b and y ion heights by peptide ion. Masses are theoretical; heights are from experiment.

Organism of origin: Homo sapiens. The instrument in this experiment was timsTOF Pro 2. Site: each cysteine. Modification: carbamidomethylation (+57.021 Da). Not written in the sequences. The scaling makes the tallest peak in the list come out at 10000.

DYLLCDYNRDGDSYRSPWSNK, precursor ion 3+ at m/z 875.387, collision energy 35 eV
279.098 3872 <b2+>
348.188 10000 <y3+>
392.182 8843 <b3+>
505.266 2255 <b4+>
562.778 1965 <y9++>
631.320 5781 <y5+>
648.802 6069 <y11++>
922.919 4565 <y15++>
980.433 5664 <y16++>
997.421 4045 <b16++>
1116.990 6299 <y18++>
1239.524 5894 <b20++>
1328.558 3123 <b10+>

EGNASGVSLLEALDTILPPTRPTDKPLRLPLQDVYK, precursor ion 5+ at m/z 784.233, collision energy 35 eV
301.114 5206 <b3+>
459.183 5557 <b5+>
516.205 5674 <b6+>
615.273 5440 <b7+>
671.398 1580 <y11++>
702.305 7489 <b8+>
735.446 10000 <y12++>
815.389 4972 <b9+>
862.467 3920 <y7+>
892.009 5852 <y15++>
928.473 2692 <b10+>
1057.516 3803 <b11+>
1117.636 6843 <y19++>
1128.553 6202 <b12+>
1241.637 9009 <b13+>
1338.758 5031 <y23++>
1341.789 5089 <y11+>
1457.712 878 <b15+>

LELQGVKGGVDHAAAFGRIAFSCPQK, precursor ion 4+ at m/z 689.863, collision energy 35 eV
356.218 6787 <b3+>
372.224 3105 <y3+>
491.290 7314 <b10++>
617.333 6104 <b12++>
688.370 4895 <b14++>
691.356 4211 <y12++>
726.874 10000 <y13++>
762.393 4526 <y14++>
766.355 2368 <y6+>
825.483 2842 <b8+>
830.922 2527 <y15++>
888.436 3894 <y16++>
994.992 6313 <y19++>
1059.039 5737 <y20++>

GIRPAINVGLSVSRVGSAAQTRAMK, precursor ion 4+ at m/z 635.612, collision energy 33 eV
278.153 598 <y2+>
304.698 896 <b6++>
327.214 1052 <b3+>
349.190 507 <y3+>
361.719 2747 <b7++>
367.703 786 <y6++>
403.221 773 <y7++>
411.253 844 <b8++>
424.267 864 <b4+>
438.740 1110 <y8++>
439.764 2708 <b9++>
482.256 1019 <y9++>
495.304 2117 <b5+>
496.306 1545 <b10++>
505.292 357 <y4+>
539.822 1318 <b11++>
589.356 870 <b12++>
606.339 1117 <y5+>
608.388 3447 <b6+>
638.351 779 <y12++>
681.867 1935 <y13++>
710.923 890 <b14++>
722.431 10000 <b7+>
731.401 3091 <y14++>
734.398 1890 <y6+>
760.457 656 <b15++>
774.917 7300 <y15++>
788.968 454 <b16++>
805.435 688 <y7+>
821.499 519 <b8+>
831.459 1610 <y16++>
832.484 598 <b17++>
859.970 3455 <y17++>
868.002 1026 <b18++>
876.472 558 <y8+>
878.521 4045 <b9+>
903.521 1085 <b19++>
909.504 1520 <y18++>
963.504 409 <y9+>
966.526 1169 <y19++>
967.550 428 <b20++>
991.605 876 <b10+>
1020.526 565 <y10+>
1023.068 721 <y20++>
1078.637 507 <b11+>
1119.594 318 <y11+>

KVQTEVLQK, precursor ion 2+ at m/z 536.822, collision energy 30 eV
275.171 5620 <y2+>
356.229 2478 <b3+>
388.255 2654 <y3+>
457.277 1504 <b4+>
487.324 4824 <y4+>
586.320 6592 <b5+>
616.366 3850 <y5+>
685.388 10000 <b6+>
717.414 6680 <y6+>
798.472 7124 <b7+>
845.473 4558 <y7+>
926.531 3362 <b8+>
944.541 9292 <y8+>

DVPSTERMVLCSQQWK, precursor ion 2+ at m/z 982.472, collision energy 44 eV
333.192 6870 <y2+>
785.379 5420 <b7+>
836.372 5649 <y6+>
916.419 7788 <b8+>
949.456 4504 <y7+>
1015.488 6948 <b9+>
1128.572 10000 <b10+>
1335.666 4504 <y10+>
1631.752 6792 <b14+>

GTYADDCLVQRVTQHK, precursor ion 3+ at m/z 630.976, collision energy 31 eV
284.172 6050 <y2+>
322.140 4006 <b3+>
393.177 2125 <b4+>
448.757 2998 <y7++>
498.291 3188 <y8++>
554.833 2262 <y9++>
612.346 1689 <y5+>
634.848 4141 <y10++>
692.362 273 <y11++>
749.875 7466 <y12++>
785.394 10000 <y13++>
866.925 8584 <y14++>
872.907 3188 <b15++>
896.345 1744 <b8+>
896.506 3379 <y7+>
995.414 1144 <b9+>
995.574 1581 <y8+>
1268.689 1663 <y10+>

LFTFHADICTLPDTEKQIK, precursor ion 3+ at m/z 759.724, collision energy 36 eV
258.679 710 <y4++>
261.160 534 <b2+>
362.207 775 <b3+>
373.724 609 <y6++>
388.255 230 <y3+>
416.703 1132 <b7++>
431.237 310 <y7++>
473.245 582 <b8++>
479.764 5493 <y8++>
509.276 352 <b4+>
516.350 700 <y4+>
536.306 1544 <y9++>
553.260 1331 <b9++>
586.830 775 <y10++>
603.784 812 <b10++>
645.393 695 <y5+>
646.335 320 <b5+>
660.326 545 <b11++>
666.845 662 <y11++>
717.372 470 <b6+>
723.387 566 <y12++>
746.441 1277 <y6+>
780.901 636 <y13++>
816.419 743 <y14++>
816.890 470 <b14++>
832.399 1282 <b7+>
861.468 1239 <y7+>
884.949 1383 <y15++>
945.459 1639 <b16++>
945.483 2489 <b8+>
958.483 508 <y16++>
958.520 10000 <y8+>
1009.007 566 <y17++>
1009.488 1453 <b17++>
1066.030 449 <b18++>
1071.604 508 <y9+>
1082.541 775 <y18++>
1105.514 491 <b9+>
1172.652 347 <y10+>
1206.561 1794 <b10+>
1319.645 689 <b11+>
1332.683 369 <y11+>
1445.767 449 <y12+>
1531.725 182 <b13+>
1560.794 128 <y13+>
1631.831 187 <y14+>
1632.773 101 <b14+>

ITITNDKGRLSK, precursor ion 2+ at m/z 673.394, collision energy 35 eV
215.139 3281 <b2+>
234.145 1906 <y2+>
328.223 2279 <b3+>
347.229 1670 <y3+>
429.271 2869 <b4+>
503.330 1140 <y4+>
543.314 1886 <b5+>
560.352 7153 <y5+>
658.341 1768 <b6+>
688.446 4321 <y6+>
786.436 2299 <b7+>
803.473 2751 <y7+>
843.457 1670 <b8+>
917.516 10000 <y8+>
999.558 1454 <b9+>
1018.564 6836 <y9+>
1112.642 1768 <b10+>
1131.648 2495 <y10+>
1199.674 1945 <b11+>
1232.696 1277 <y11+>

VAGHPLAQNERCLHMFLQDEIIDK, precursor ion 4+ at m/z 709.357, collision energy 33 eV
262.140 5000 <y2+>
365.193 6060 <b4+>
375.224 3989 <y3+>
430.722 5386 <y7++>
462.246 3511 <b5+>
560.798 5723 <y9++>
617.350 5386 <y5+>
626.318 5288 <y10++>
723.867 4280 <b13++>
732.377 4038 <y6+>
751.390 433 <y12++>
774.426 5146 <b8+>
792.397 10000 <b14++>
860.436 3364 <y7+>
931.451 3511 <b16++>
973.520 5386 <y8+>
1120.589 1010 <y9+>
1230.599 2404 <b21++>
1251.629 625 <y10+>

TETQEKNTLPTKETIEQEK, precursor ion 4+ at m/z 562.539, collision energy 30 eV
276.155 2411 <y2+>
332.145 2744 <b3+>
359.174 2029 <b6++>
404.214 2411 <y3+>
416.196 3508 <b7++>
460.204 1265 <b4+>
466.720 10000 <b8++>
502.767 6230 <y8++>
533.257 716 <y4+>
553.290 3818 <y9++>
589.246 1862 <b5+>
601.817 2458 <y10++>
646.341 6421 <y5+>
658.359 3364 <y11++>
717.341 1265 <b6+>
747.388 1599 <y6+>
750.881 2673 <b13++>
765.904 3198 <y13++>
829.952 4607 <y14++>
831.384 2673 <b7+>
876.431 2101 <y7+>
894.473 2959 <y15++>
932.432 3438 <b8+>
1004.526 3127 <y8+>
1045.516 2219 <b9+>
1073.547 1647 <y18++>
1105.573 1265 <y9+>
1202.626 4727 <y10+>
1416.758 883 <y12+>

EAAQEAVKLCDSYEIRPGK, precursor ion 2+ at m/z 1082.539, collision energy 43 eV
457.288 5981 <y4+>
600.262 5293 <b6+>
699.415 10000 <y6+>
1064.537 7061 <y9+>
1337.652 3726 <y11+>
1465.747 5586 <y12+>